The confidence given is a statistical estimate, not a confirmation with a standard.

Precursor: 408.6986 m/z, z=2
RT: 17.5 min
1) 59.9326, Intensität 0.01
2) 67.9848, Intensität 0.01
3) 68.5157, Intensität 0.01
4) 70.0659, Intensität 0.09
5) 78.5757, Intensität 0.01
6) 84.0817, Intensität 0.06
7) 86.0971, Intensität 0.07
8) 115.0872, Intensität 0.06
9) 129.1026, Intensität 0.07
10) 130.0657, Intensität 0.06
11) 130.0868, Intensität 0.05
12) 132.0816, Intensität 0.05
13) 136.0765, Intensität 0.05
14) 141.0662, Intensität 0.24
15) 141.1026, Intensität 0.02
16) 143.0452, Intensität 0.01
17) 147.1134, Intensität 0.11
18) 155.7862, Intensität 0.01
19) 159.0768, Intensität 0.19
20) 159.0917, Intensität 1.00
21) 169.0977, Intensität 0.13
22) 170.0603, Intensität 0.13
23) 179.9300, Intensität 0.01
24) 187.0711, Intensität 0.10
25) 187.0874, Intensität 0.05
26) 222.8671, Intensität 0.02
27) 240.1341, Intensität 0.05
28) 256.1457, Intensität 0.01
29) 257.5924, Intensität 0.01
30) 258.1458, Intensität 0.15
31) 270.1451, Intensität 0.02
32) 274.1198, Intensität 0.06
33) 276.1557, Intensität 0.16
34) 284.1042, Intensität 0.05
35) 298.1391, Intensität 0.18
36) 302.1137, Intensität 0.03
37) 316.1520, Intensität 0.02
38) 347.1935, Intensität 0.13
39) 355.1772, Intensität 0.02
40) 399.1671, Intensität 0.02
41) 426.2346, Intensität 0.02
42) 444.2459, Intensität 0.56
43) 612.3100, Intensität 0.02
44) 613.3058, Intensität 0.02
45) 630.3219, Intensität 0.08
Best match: ADWPAEK
ID confidence: very strong, 99%
Modifications: none
Formula: C37H53N9O12
Theoretical neutral mass: 815.3814 Da
Precursor mass error: +1.6 ppm
Explained intensity: 77%
Backbone bonds with an ion: 5 of 6
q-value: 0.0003
Protein: Ketol-acid reductoisomerase, mitochondrial (SMACR_03111, A0A8S8ZUD5)
Position in protein: 69-75
Species: Sordaria macrospora
Neutral mass: 815.383 Da
Order not fixed by the main ion series: A1-D2
Fragment matches:
m/z 70.0659: imm(P)
m/z 84.0817: imm(K-17)
m/z 129.1026: y1-18
m/z 130.0868: y1-17
m/z 141.1026: int. PA-28
m/z 147.1134: y1
m/z 159.0768: a2
m/z 159.0917: imm(W)
m/z 169.0977: int. PA
m/z 187.0711: b2
m/z 258.1458: y2-18
m/z 274.1198: int. DW-28
m/z 276.1557: y2
m/z 298.1391: int. PAE
m/z 302.1137: int. DW
m/z 347.1935: y3
m/z 355.1772: int. WPA
m/z 399.1671: int. DWP
m/z 426.2346: y4-18
m/z 444.2459: y4
m/z 612.3100: y5-18
m/z 613.3058: y5-17
m/z 630.3219: y5

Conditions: The sample analysed here came from Sordaria macrospora. Mycelium (liquid SWG, 4 days) or ascospores (solid SWG, 9-12 days) ground in liquid nitrogen, lysed; 12% SDS-PAGE lanes cut into 6 slices, in-gel digestion, C18 STAGE tips; nanoLC C18 on Q Exactive HF, data-dependent top-10 HCD. The sample: genotype: wild type; medium: SWG medium. Proteins were subjected to digestion with trypsin. Instrument = Q Exactive HF; fragmentation = HCD.